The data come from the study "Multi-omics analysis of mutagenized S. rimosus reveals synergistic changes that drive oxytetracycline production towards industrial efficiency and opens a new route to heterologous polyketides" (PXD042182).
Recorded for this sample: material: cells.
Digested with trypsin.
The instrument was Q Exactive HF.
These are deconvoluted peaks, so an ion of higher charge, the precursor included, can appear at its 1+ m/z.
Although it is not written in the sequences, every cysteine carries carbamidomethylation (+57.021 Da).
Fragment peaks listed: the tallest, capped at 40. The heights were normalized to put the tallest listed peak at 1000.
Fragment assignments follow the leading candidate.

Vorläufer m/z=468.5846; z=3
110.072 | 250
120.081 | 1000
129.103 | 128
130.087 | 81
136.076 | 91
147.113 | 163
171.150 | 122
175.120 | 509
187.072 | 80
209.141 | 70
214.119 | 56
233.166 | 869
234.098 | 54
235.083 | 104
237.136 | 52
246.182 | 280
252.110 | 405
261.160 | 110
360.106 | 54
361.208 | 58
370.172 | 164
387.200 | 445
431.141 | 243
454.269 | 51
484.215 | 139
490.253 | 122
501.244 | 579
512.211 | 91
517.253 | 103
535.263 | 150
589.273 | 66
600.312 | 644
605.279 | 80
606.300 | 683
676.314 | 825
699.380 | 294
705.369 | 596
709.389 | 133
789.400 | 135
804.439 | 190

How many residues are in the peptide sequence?
The peptide has 13 residues.

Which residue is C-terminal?
Arginine, R.

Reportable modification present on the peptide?
Nope.

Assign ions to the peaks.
[(606.300, "b6+"), (600.312, "y5+"), (705.369, "b7+"), (501.244, "y4+"), (175.120, "y1+"), (387.200, "y3+"), (252.110, "b2+"), (699.380, "y6+"), (110.072, "imm. H"), (804.439, "b8+"), (370.172, "y3-NH3+"), (535.263, "b5+"), (484.215, "y4-NH3+"), (235.083, "b2-NH3+"), (517.253, "b5-H2O+"), (589.273, "b6-NH3+"), (214.119, "internal VN"), (234.098, "b2-H2O+"), (454.269, "internal PSVAV")]

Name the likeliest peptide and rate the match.
NHPSVAVVVNPDR
Estimated confidence: confident
Alternative assignments: none

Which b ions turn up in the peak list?
b2, b5, b6, b7 and b8.

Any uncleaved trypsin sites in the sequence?
There are none.

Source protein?
Bifunctional purine biosynthesis protein PurH (purH, A0ABY3Z526), residues 144 to 156.

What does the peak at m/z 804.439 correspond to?
That's b8+ at m/z 804.439, in other words the first 8 residues (NHPSVAVV), charge 1+.